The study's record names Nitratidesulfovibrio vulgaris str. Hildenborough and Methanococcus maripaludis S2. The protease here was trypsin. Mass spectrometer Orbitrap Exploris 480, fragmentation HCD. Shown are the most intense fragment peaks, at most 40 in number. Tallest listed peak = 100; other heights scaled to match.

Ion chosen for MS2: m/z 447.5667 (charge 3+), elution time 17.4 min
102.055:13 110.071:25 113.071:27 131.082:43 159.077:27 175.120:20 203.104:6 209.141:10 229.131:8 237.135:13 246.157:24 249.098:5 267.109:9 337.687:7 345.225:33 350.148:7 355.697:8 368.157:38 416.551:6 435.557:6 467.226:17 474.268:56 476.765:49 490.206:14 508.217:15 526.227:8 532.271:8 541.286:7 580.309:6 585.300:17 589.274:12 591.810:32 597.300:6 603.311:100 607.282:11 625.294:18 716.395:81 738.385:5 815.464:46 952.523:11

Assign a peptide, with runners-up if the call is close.
GTTEHVIEEVAR, high, 99%

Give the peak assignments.
175.120 y1 | 246.157 y2 | 345.225 y3 | 474.268 y4 | 603.311 y5 | 716.395 y6 | 815.464 y7 | 952.523 y8 | 476.765 y8++ | 541.286 y9++ | 591.810 y10++ | 159.077 b2 | 526.227 b5 | 625.294 b6 | 738.385 b7 | 229.131 y2-NH3 | 585.300 y5-H2O | 508.217 b5-H2O | 607.282 b6-H2O | 131.082 a2 | 597.300 a6 | 203.104 internal TT | 209.141 internal HV-CO | 237.135 internal HV | 249.098 internal EH-H2O | 267.109 internal EH | 350.148 internal TEH-H2O | 368.157 internal TEH | 467.226 internal TEHV | 102.055 immonium E | 110.071 immonium H

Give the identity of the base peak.
Assignment for m/z 603.311: y5, i.e. the last 5 residues (EEVAR), charge 1+.